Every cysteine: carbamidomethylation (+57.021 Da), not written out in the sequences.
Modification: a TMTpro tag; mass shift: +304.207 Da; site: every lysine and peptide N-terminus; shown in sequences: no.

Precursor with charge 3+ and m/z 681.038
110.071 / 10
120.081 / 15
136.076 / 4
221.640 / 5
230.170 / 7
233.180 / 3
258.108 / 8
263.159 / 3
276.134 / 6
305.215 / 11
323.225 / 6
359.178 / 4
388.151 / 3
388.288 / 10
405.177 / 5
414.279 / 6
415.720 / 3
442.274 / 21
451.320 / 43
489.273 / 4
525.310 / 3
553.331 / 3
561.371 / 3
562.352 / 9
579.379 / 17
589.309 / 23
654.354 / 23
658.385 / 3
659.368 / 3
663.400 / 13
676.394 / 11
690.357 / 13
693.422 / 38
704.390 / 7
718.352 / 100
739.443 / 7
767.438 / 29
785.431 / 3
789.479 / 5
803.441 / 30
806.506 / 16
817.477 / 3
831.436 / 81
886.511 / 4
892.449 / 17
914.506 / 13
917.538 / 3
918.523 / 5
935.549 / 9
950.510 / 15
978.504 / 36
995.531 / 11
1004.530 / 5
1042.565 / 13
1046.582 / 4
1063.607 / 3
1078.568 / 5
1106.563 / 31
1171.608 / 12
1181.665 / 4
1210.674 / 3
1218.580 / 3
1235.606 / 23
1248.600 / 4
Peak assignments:
y1 +K	451.32
y2 +Q	579.38
y3 +N	693.42
y4 +L	806.51
y5 +E	935.55
y6 +Q	1063.61
y7 +F	1210.67
b1 +H	442.27
b1^2	221.64
b2 +M[Oxidation]	589.31
b3 +E	718.35
b4 +L	831.44
b5 +F	978.50
b6 +Q	1106.56
b7 +E	1235.61
y2-H2O	561.37
y2-NH3	562.35
y3-NH3	676.39
y4-NH3	789.48
y5-H2O	917.54
y5-NH3	918.52
y6-NH3	1046.58
b2-CH4SO	525.31
b3-CH4SO	654.35
b4-CH4SO	767.44
b5-CH4SO	914.51
b6-CH4SO	1042.57
b7-CH4SO	1171.61
b7-NH3	1218.58
a1	414.28
a3	690.36
a4	803.44
a5	950.51
a6	1078.57
internal QE	258.11
internal FQ	276.13
internal FQE	405.18
H immonium	110.07
F immonium	120.08
cleaved tag	305.22
First choice: HM[Oxidation]ELFQELNQK
Confidence in the match: 99%
Mods: oxidation on M2; Molecular formula: C78[13C]14H147N19[15N]4O26S; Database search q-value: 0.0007; Measured neutral mass: 2040.092 Da; Order taken from the database: none

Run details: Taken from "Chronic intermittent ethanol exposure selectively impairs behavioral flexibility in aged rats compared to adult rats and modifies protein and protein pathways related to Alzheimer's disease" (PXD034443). In terms of species, the sample is from Rattus norvegicus. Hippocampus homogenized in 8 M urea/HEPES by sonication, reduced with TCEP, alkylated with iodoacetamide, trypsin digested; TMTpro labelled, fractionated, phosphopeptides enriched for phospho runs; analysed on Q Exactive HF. The sample: material: hippocampus; time: young adult (8 weeks old at start); tmt mix: ethanol gavage and water gavage rats; fraction: 2. Proteins were cut into peptides with trypsin. The instrument in this experiment was Q Exactive HF.